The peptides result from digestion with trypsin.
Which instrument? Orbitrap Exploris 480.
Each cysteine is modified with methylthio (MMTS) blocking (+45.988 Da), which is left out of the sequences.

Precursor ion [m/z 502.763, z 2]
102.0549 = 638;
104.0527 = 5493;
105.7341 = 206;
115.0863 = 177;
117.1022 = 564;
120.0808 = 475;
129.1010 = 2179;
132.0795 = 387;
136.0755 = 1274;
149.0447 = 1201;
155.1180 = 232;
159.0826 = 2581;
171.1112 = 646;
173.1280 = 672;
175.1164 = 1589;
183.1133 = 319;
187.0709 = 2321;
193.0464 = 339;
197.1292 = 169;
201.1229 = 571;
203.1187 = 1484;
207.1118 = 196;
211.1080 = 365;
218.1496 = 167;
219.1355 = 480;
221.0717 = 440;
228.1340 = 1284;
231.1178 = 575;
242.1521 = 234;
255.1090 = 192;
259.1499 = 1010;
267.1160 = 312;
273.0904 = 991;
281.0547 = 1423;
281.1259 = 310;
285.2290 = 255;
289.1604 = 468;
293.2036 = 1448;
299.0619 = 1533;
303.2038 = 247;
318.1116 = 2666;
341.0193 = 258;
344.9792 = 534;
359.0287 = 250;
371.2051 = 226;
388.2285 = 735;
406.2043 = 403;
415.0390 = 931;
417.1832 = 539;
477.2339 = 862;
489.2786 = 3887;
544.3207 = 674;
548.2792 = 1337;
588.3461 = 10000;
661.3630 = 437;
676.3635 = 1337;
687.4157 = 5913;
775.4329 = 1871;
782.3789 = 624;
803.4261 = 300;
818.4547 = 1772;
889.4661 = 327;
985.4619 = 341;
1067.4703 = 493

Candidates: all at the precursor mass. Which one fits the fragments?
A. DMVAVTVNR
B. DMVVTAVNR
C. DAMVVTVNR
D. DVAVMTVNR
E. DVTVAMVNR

The answer is C, DAMVVTVNR. How many b and y ions match? 6 for A, 3 for B, 10 for C, 4 for D and 3 for E.

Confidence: 99%
What each peak is: {"y5": 588.3461, "y6": 687.4157, "immonium M": 104.0527, "y4": 489.2786, "b3": 318.1116, "b2": 187.0709, "y7": 818.4547, "y1": 175.1164, "y3": 388.2285, "int(VT-CO)": 173.1280, "int(MV)": 231.1178, "int(VT)": 201.1229, "b4": 417.1832, "y2": 289.1604, "int(VT-H2O)": 183.1133, "y3-NH3": 371.2051}